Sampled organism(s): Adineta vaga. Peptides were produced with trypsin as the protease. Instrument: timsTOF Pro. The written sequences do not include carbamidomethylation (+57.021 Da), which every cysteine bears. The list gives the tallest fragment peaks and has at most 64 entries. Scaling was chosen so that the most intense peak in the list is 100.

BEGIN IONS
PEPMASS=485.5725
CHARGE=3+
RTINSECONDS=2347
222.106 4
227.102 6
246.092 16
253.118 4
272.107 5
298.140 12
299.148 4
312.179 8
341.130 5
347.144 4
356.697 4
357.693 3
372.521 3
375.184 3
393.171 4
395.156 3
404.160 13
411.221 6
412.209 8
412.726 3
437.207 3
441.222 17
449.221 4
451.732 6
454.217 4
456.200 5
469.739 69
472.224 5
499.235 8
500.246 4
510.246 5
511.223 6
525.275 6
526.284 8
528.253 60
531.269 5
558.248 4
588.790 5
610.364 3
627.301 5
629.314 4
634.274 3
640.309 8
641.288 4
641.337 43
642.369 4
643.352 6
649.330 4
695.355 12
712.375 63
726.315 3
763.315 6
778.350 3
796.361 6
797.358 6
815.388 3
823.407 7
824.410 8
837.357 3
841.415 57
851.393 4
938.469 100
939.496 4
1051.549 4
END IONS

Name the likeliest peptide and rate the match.
  GTMNIPEALSEHR (confidence 99%)

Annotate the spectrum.
internal PE at 227.102, internal MN at 246.092, b3-H2O at 272.107, internal PEA at 298.140, y2 at 312.179, b4 at 404.160, internal IPEA at 411.221, y7-H2O²⁺ at 412.209, y3 at 441.222, y8²⁺ at 469.739, b5-H2O at 499.235, y4-H2O at 510.246, y4-NH3 at 511.223, y9²⁺ at 526.284, y4 at 528.253, internal PEALSE at 627.301, y11-NH3²⁺ at 640.309, y5 at 641.337, y6-NH3 at 695.355, y6 at 712.375, b7-NH3 at 726.315, b8-H2O at 796.361, b8-NH3 at 797.358, y7-H2O at 823.407, y7 at 841.415, y8 at 938.469, y9 at 1051.549

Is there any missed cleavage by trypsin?
Count: 0.

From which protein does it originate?
Glycine cleavage system P protein (JYZ213_LOCUS16577, A0A814HLX1, Adineta steineri), residues 89 to 101; it is shared, with other genes numbering 5.

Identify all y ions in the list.
y2, y3, y4, y5, y6, y7, y8 and y9.

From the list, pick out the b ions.
b4.